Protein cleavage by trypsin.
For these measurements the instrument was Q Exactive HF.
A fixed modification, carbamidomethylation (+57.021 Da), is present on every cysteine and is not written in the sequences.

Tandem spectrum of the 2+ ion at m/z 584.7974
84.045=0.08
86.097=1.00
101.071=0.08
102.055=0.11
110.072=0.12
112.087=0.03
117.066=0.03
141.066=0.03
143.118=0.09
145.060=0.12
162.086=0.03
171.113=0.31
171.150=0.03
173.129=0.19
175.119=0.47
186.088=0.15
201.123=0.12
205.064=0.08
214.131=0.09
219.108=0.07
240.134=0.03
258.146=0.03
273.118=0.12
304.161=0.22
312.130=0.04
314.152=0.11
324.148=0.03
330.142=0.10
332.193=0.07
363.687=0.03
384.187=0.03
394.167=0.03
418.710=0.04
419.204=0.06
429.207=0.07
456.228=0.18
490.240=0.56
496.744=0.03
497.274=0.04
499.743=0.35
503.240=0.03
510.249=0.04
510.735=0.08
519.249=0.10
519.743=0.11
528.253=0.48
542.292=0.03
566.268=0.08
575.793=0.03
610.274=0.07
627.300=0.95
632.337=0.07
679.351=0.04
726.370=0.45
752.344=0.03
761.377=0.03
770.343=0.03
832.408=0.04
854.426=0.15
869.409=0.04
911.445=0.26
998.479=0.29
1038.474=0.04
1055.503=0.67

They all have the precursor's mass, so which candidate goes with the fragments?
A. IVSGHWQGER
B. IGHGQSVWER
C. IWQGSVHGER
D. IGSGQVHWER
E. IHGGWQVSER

D
In terms of matched b and y ions, the counts are 5 for A, 9 for B, 5 for C, 17 for D and 4 for E.

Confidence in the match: 99%
Fragment matches:
- 175.119: y1 +R
- 304.161: y2 +E
- 490.240: y3 +W
- 627.300: y4 +H
- 726.370: y5 +V
- 363.687: y5^2
- 854.426: y6 +Q
- 911.445: y7 +G
- 456.228: y7^2
- 998.479: y8 +S
- 499.743: y8^2
- 1055.503: y9 +G
- 528.253: y9^2
- 171.113: b2 +IG
- 258.146: b3 +S
- 542.292: b6 +GQV
- 679.351: b7 +H
- 610.274: y4-NH3
- 418.710: y6-H2O^2
- 419.204: y6-NH3^2
- 1038.474: y9-NH3
- 519.249: y9-H2O^2
- 519.743: y9-NH3^2
- 240.134: b3-H2O
- 143.118: a2
- 575.793: precursor-H2O^2
- 117.066: internal GS-CO
- 145.060: internal GS
- 186.088: internal GQ
- 273.118: internal SGQ
- 330.142: internal GSGQ
- 84.045: imm(E-H2O)
- 86.097: imm(L/I)
- 101.071: imm(Q)
- 102.055: imm(E)
- 110.072: imm(H)
- 112.087: imm(R-NH3)